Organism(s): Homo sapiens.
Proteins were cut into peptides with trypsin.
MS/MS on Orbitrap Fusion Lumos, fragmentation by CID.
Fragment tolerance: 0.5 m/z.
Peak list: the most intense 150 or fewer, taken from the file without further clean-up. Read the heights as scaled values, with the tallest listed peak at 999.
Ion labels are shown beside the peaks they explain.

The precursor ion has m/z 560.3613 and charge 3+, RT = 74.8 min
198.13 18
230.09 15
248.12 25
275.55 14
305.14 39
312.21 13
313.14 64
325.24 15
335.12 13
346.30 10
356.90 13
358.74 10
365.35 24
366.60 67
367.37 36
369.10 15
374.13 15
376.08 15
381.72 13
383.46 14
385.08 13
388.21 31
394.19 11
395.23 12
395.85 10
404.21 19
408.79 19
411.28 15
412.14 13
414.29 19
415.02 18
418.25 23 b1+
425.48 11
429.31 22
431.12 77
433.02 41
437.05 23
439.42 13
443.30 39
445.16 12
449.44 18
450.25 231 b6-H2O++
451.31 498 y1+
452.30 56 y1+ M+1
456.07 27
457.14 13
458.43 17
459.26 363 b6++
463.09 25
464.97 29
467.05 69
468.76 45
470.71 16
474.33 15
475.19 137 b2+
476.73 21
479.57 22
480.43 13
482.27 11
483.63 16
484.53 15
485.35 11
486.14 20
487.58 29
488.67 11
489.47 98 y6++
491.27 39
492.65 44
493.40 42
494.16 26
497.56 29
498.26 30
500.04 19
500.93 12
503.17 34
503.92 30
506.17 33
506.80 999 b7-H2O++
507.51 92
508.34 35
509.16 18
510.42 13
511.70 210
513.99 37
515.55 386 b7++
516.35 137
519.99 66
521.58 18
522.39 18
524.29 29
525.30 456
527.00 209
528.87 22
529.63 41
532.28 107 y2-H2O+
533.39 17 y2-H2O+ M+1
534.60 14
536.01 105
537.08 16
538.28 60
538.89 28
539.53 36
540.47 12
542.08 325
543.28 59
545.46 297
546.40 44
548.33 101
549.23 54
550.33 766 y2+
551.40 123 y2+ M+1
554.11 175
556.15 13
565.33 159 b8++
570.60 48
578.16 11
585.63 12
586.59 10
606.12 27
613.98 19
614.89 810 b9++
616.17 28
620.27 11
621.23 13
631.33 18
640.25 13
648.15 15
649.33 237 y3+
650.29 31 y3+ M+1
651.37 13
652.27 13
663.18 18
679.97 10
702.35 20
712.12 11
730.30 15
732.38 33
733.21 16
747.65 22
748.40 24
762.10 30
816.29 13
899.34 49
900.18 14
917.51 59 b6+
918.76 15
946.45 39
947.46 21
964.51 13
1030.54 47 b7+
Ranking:
  (tmtpro)-IGNLNTLVVK(tmtpro) (99%)
Chemical formula: C64[13C]14H137N15[15N]4O20
Monoisotopic mass: 1678.0638 Da
Precursor mass error: -1.1 ppm
Share of listed intensity explained: 51%
Backbone bonds with an ion: 7 of 9
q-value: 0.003
Observed mass: 1678.062 Da
Termini: one end was not made by the enzyme
Residues whose order the peaks leave open: N3-L4, N5-T6